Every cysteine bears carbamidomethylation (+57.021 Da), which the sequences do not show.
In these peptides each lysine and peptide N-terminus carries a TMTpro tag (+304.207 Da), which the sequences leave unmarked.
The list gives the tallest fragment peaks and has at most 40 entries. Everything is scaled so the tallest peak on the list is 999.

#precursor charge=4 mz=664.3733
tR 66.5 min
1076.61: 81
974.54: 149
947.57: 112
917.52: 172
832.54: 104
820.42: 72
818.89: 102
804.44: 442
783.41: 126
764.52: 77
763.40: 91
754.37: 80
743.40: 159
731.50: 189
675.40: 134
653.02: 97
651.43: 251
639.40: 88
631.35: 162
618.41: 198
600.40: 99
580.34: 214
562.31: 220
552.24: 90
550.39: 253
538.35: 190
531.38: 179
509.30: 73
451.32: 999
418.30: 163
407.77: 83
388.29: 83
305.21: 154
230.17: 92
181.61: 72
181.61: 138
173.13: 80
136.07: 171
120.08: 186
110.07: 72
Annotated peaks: 305.21 = cleaved tag, 418.30 = b1, 451.32 = y1, 531.38 = b2, 550.39 = y2, 600.40 = b3-H2O, 618.41 = b3, 651.43 = y3, 731.50 = b4, 764.52 = y4, 832.54 = b5, 947.57 = b6, 1076.61 = b7
Peptide matches:
* LISLTDENALSGNEELTVK	high
PTMs: only the fixed ones
Molecular formula: C103[13C]14H198N24[15N]4O40
Monoisotopic mass: 2653.4671 Da
Bond coverage: 11 of 18
Protein: Endoplasmin (HSP90B1, P14625)
Position in protein: 117-135
Species: Homo sapiens

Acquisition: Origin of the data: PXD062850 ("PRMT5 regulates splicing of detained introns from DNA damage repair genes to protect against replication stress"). The material is from Homo sapiens. The sample: material: Merkel cell carcinoma cells. Proteolytic enzyme: trypsin. MS instrument: Orbitrap Eclipse | fragmentation: HCD.